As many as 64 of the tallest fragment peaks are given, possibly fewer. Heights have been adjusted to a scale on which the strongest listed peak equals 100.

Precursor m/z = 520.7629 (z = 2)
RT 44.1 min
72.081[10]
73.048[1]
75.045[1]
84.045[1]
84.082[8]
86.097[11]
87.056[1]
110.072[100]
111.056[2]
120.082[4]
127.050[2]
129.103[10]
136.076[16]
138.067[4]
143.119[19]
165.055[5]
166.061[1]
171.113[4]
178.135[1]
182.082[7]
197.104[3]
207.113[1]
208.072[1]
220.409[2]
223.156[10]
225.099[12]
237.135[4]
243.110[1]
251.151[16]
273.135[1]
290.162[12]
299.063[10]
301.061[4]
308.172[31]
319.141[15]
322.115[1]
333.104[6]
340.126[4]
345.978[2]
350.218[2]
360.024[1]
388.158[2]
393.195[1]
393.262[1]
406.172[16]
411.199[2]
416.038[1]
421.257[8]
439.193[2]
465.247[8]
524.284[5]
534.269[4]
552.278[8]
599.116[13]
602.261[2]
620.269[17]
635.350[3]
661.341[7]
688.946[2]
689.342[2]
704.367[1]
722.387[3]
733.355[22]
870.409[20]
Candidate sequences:
1. AVHLVDSHY (very high)
Modified residues: none; Molecular formula: C47H69N13O14; Calculated monoisotopic mass: 1039.5087 Da; Precursor error: +2.5 ppm; Share of listed intensity explained: 76%; Organism: Homo sapiens; Neutral mass: 1039.511 Da
Interpreted peaks: 72.08 (Imm-V); 86.10 (Imm-L/I); 110.07 (Imm-H); 136.08 (Imm-Y); 143.12 (a2); 171.11 (b2); 182.08 (y1); 197.10 (internal-SH-CO); 223.16 (internal-HL-CO); 225.10 (internal-SH); 237.14 (internal-VH); 251.15 (internal-HL); 290.16 (b3-H2O); 308.17 (b3); 319.14 (y2); 322.12 (internal-DSH-H2O); 340.13 (internal-DSH); 350.22 (internal-VHL); 388.16 (y3-H2O); 393.26 (a4); 406.17 (y3); 421.26 (b4); 439.19 (internal-VDSH); 465.25 (internal-HLVD); 602.26 (y5-H2O); 620.27 (y5); 635.35 (b6); 722.39 (b7); 733.36 (y6); 870.41 (y7)

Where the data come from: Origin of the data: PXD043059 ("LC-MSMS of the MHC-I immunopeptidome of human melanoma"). The sample under study is from Homo sapiens. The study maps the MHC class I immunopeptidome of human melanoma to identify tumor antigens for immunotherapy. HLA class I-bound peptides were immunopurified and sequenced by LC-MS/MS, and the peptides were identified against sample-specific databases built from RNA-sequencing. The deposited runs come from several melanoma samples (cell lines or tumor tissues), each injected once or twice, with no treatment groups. Experimental condition: extract: MHC class I immunoprecipitated peptides. Proteolytic digestion was not part of the sample preparation. The peptides were measured on orbitrap.